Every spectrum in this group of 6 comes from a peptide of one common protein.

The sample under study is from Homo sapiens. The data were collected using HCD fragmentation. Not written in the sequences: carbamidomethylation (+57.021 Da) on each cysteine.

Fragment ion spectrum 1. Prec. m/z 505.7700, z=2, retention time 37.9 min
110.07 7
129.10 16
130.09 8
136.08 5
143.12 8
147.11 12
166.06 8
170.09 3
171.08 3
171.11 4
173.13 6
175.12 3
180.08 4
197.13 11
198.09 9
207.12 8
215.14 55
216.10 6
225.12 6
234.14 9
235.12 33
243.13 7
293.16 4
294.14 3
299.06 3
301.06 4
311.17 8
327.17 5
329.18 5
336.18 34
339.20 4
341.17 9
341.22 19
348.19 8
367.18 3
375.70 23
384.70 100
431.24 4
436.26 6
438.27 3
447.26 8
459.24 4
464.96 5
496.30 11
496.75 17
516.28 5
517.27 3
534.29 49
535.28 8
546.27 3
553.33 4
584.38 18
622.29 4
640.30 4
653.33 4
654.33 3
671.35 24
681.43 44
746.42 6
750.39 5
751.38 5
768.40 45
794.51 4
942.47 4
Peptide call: ELPHSVNSK, highly likely, 90%
Fragment assignments: y1 at 147.11; y2 at 234.14; y3 at 348.19; y4 at 447.26; y5 at 534.29; y6 at 671.35; y6++ at 336.18; y7 at 768.40; y7++ at 384.70; b2 at 243.13; y1-H2O at 129.10; y1-NH3 at 130.09; y5-H2O at 516.28; y6-H2O at 653.33; y6-H2O++ at 327.17; y7-H2O at 750.39; y7-NH3 at 751.38; y7-H2O++ at 375.70; b2-H2O at 225.12; b4-H2O at 459.24; b5-H2O at 546.27; a2 at 215.14; internal PH-CO at 207.12; internal PH at 235.12; internal PHSVNS at 622.29; immonium H at 110.07

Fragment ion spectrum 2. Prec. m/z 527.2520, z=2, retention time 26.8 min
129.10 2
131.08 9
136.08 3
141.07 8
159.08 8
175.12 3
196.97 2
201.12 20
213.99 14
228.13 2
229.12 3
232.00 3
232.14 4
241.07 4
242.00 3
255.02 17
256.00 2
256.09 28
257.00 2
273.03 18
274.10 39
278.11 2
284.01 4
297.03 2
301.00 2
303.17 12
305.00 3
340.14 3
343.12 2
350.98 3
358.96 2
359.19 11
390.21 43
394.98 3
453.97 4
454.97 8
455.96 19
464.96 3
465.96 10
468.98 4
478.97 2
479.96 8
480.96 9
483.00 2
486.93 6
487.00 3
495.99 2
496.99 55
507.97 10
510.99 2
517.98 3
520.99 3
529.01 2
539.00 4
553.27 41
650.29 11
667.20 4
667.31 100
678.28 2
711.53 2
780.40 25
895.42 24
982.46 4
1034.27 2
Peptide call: ASDINYSAGR, almost certain, 99%
Fragment assignments: y1 at 175.12; y2 at 232.14; y3 at 303.17; y4 at 390.21; y5 at 553.27; y6 at 667.31; y7 at 780.40; y8 at 895.42; y9 at 982.46; b2 at 159.08; b3 at 274.10; y6-NH3 at 650.29; b2-H2O at 141.07; b3-H2O at 256.09; a2 at 131.08; internal DI-CO at 201.12; internal IN at 228.13; internal DI at 229.12; internal NY at 278.11; immonium Y at 136.08

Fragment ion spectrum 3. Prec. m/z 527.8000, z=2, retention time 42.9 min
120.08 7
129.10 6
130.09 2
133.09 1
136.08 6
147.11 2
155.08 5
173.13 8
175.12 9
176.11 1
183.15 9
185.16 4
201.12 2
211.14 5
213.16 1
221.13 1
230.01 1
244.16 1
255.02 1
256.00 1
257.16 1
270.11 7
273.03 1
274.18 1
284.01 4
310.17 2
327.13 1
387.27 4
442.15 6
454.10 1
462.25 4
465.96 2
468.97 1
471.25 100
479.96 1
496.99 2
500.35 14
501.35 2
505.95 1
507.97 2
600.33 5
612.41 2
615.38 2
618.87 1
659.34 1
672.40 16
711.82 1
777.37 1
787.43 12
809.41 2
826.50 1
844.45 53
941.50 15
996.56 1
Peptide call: LPGDGDLLVR, almost certain, 99%
Fragment assignments: y1 at 175.12; y2 at 274.18; y3 at 387.27; y4 at 500.35; y5 at 615.38; y6 at 672.40; y7 at 787.43; y8 at 844.45; y9 at 941.50; y9++ at 471.25; b2 at 211.14; y2-NH3 at 257.16; y9-H2O++ at 462.25; a2 at 183.15; internal PG at 155.08; internal LV-CO at 185.16; internal LV at 213.16; internal PGD at 270.11; internal PGDG at 327.13; internal PGDGD at 442.15

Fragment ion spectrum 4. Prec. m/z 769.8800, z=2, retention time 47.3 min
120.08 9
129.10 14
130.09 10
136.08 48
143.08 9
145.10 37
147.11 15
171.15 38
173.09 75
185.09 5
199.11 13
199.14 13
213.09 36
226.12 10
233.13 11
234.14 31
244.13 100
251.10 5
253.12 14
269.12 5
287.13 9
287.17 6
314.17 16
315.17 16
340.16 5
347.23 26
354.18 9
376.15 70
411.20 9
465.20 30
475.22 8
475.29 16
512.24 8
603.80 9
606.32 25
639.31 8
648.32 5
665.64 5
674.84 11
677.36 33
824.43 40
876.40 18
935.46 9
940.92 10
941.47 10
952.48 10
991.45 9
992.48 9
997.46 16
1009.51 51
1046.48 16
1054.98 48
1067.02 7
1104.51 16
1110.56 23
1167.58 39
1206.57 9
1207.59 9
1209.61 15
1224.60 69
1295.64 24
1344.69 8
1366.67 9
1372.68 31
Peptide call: TAAAGGTGQFAMQLSK, highly likely, 90%
Fragment assignments: y1 at 147.11; y2 at 234.14; y3 at 347.23; y4 at 475.29; y5 at 606.32; y6 at 677.36; y7 at 824.43; y8 at 952.48; y9 at 1009.51; y10 at 1110.56; y11 at 1167.58; y12 at 1224.60; y13 at 1295.64; y14 at 1366.67; b2 at 173.09; b3 at 244.13; b4 at 315.17; y1-H2O at 129.10; y1-NH3 at 130.09; y8-NH3 at 935.46; y9-NH3 at 992.48; y12-H2O++ at 603.80; y14-H2O++ at 674.84; b3-H2O at 226.12; b5-H2O at 354.18; b6-H2O at 411.20; b7-H2O at 512.24; a2 at 145.10; internal AA at 143.08; internal TGQ-H2O at 269.12; internal TGQ at 287.13; immonium F at 120.08

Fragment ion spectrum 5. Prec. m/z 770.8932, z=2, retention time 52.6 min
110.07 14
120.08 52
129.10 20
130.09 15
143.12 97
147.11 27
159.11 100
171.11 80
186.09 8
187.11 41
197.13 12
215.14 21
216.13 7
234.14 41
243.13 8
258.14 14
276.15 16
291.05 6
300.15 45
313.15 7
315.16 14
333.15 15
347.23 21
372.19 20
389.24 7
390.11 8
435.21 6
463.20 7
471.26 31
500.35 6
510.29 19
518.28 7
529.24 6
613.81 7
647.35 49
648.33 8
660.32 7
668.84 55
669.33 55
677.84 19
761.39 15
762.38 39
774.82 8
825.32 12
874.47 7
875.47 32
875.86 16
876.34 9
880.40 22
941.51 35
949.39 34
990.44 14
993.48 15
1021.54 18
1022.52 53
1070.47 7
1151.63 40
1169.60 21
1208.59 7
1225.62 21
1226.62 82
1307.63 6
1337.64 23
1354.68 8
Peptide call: SVQGFFLN[Deamidated]HYLSK, almost certain, 99%
Fragment assignments: y1 at 147.11; y2 at 234.14; y3 at 347.23; y4 at 510.29; y5 at 647.35; y6 at 762.38; y7 at 875.47; y8 at 1022.52; y9 at 1169.60; y10 at 1226.62; y10++ at 613.81; y11 at 1354.68; y11++ at 677.84; b2 at 187.11; b3 at 315.16; b4 at 372.19; b11 at 1307.63; y1-H2O at 129.10; y1-NH3 at 130.09; y2-H2O at 216.13; y10-H2O at 1208.59; y11-NH3 at 1337.64; y11-H2O++ at 668.84; y11-NH3++ at 669.33; b7-H2O at 761.39; a2 at 159.11; internal QG at 186.09; internal QGF at 333.15; internal LN[Deamidated]HY at 529.24; immonium H at 110.07; immonium F at 120.08

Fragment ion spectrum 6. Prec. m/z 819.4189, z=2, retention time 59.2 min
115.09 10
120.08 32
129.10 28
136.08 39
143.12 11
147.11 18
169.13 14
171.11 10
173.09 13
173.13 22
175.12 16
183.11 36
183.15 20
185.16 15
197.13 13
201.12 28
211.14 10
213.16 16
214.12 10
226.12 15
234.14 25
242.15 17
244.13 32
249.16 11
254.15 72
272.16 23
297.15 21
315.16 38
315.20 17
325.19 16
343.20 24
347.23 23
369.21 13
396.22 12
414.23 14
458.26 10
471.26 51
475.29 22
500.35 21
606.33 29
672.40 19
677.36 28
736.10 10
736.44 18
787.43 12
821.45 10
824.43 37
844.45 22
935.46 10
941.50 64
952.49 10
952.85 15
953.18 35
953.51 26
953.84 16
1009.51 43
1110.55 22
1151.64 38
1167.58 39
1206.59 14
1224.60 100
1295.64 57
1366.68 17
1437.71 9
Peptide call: VTAAAGGTGQFAMQLSK, almost certain, 99%
Fragment assignments: y1 at 147.11; y2 at 234.14; y3 at 347.23; y4 at 475.29; y5 at 606.33; y6 at 677.36; y7 at 824.43; y8 at 952.49; y9 at 1009.51; y10 at 1110.55; y11 at 1167.58; y12 at 1224.60; y13 at 1295.64; y14 at 1366.68; y15 at 1437.71; b2 at 201.12; b3 at 272.16; b4 at 343.20; b5 at 414.23; b6 at 471.26; y1-H2O at 129.10; y4-NH3 at 458.26; y8-NH3 at 935.46; y12-H2O at 1206.59; b2-H2O at 183.11; b3-H2O at 254.15; b4-H2O at 325.19; b5-H2O at 396.22; a2 at 173.13; a4 at 315.20; internal TA at 173.09; internal AAA at 214.12; internal TAA-H2O at 226.12; internal QL at 242.15; internal TAA at 244.13; internal TAAA at 315.16; immonium F at 120.08

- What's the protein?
  Prostaglandin reductase 3 (PTGR3, Q8N4Q0).

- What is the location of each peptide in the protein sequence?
  LPGDGDLLVR (59-68), ASDINYSAGR (76-85), VTAAAGGTGQFAMQLSK (178-194), TAAAGGTGQFAMQLSK (179-194), SVQGFFLNHYLSK (299-311), ELPHSVNSK (368-376).

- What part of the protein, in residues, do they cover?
  A total of 59 of 377 residues (16%).